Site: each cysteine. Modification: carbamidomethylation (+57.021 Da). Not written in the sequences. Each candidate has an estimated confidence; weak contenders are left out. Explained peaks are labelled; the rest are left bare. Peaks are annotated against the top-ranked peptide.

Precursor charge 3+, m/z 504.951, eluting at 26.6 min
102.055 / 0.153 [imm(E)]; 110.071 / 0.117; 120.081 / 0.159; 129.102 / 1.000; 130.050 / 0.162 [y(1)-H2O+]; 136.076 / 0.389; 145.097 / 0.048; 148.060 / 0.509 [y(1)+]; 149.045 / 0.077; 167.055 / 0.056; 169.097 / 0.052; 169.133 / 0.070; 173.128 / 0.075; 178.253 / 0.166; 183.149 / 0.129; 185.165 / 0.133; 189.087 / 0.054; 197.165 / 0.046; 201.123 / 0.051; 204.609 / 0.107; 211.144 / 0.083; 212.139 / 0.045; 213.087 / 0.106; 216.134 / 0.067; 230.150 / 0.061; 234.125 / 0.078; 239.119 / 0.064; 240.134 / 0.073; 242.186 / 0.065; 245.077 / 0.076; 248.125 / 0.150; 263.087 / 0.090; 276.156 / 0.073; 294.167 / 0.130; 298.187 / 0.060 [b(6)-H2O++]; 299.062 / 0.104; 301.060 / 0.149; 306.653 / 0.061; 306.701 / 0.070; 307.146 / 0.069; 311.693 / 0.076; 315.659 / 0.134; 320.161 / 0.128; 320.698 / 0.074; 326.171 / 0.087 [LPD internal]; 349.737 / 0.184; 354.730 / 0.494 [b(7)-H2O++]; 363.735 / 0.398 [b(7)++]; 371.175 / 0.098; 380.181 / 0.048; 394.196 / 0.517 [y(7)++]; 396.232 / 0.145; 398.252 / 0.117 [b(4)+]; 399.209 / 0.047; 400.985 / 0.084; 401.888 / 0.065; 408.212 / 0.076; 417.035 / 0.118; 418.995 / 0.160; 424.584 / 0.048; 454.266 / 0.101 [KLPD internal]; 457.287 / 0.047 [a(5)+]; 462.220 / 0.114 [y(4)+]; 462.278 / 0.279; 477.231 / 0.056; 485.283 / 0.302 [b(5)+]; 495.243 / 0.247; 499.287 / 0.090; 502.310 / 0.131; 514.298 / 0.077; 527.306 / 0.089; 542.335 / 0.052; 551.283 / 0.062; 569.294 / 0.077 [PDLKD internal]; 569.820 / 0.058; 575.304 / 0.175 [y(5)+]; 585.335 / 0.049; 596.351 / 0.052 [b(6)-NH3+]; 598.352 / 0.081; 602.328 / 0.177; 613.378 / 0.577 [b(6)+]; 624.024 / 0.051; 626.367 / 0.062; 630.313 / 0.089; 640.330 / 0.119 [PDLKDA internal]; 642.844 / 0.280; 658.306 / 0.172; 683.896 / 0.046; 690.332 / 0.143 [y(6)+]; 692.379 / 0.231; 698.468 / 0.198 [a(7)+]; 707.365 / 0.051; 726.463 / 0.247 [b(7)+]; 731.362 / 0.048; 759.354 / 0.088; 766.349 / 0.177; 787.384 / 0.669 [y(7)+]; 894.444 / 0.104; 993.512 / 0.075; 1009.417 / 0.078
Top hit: RAGLSKLPDLKDAE [98%]
Mods: none; Calculated mass: 1511.8308 Da; Matched intensity: 38%; Bond coverage: 8 of 13; From protein: Mitochondrial import receptor subunit TOM20 homolog (TOMM20, Q15388); Location: 51-64; Order taken from the database: R1-L4, K11-A13

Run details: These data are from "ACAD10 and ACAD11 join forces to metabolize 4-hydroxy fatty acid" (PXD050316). The material is from Homo sapiens. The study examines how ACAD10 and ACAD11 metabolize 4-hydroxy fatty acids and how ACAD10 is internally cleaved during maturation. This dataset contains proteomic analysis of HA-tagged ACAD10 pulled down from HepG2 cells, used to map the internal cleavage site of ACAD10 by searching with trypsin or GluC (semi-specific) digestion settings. HA/SBP-tagged ACAD10 affinity-purified from HepG2 lysate with anti-HA or streptavidin beads; S-Trap digestion with trypsin/LysC; nano-LC reversed-phase C18 gradient; Orbitrap Fusion Lumos DDA with HCD, Orbitrap MS1/MS2; Proteome Discoverer Sequest search. Sample conditions: material: cell lysate affinity pull-down; extract: anti-HA pull-down. Protease used: Glu-C. Acquired on Orbitrap Fusion Lumos with HCD.